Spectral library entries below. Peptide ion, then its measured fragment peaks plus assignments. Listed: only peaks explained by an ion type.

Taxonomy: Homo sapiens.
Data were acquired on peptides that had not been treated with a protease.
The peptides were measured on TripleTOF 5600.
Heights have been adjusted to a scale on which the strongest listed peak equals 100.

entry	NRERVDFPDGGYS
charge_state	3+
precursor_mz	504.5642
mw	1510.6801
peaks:
106.0530;33.1 y1
136.0770;58.1 b2(2+)
251.1050;5.9 y2-H2O
269.1150;10.4 y2
327.1320;4.2 internal-PDGG
385.6990;31.7 b6(2+)
400.1900;4.2 b3
459.2320;7.1 b7(2+)
498.5630;36.8 precursor-H2O(3+)
565.2740;23.6 b9(2+)
593.7840;10.1 b10(2+)
622.2920;100.0 b11(2+)
703.8270;93.1 b12(2+)
753.3630;22.6 b6-NH3
770.3790;5.1 b6
900.4340;8.5 b7-NH3
1111.5260;5.9 b9-H2O
1225.5820;7.9 b11-H2O
1388.6270;4.2 b12-H2O
//
Chance of being right: 0.99